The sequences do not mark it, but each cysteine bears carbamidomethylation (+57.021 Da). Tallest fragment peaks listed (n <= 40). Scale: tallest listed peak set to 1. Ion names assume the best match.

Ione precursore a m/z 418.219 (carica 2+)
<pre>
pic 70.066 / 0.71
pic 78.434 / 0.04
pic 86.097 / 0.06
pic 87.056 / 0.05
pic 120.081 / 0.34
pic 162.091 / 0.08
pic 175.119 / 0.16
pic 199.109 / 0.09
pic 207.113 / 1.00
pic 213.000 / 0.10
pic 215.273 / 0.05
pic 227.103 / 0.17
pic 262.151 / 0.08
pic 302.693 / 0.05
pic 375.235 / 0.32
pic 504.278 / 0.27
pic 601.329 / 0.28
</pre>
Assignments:
  70.066 Imm-P
  86.097 Imm-L/I
  120.081 Imm-F
  175.119 y1
  199.109 int. PE-CO
  207.113 a2
  227.103 int. PE
  262.151 y2
  375.235 y3
  504.278 y4
  601.329 y5
Possible peptides:
* SFPELSR [near certain, 99%]
Mods: none
Theoretical neutral mass: 834.4236 Da
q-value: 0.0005
Measured neutral mass: 834.423 Da

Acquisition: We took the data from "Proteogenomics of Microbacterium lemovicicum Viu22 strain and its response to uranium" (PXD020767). Species: Microbacterium sp. LEw-1055. Sample details: strain: Viu22. Digestion of the proteins employed trypsin. Spectra from Q Exactive HF.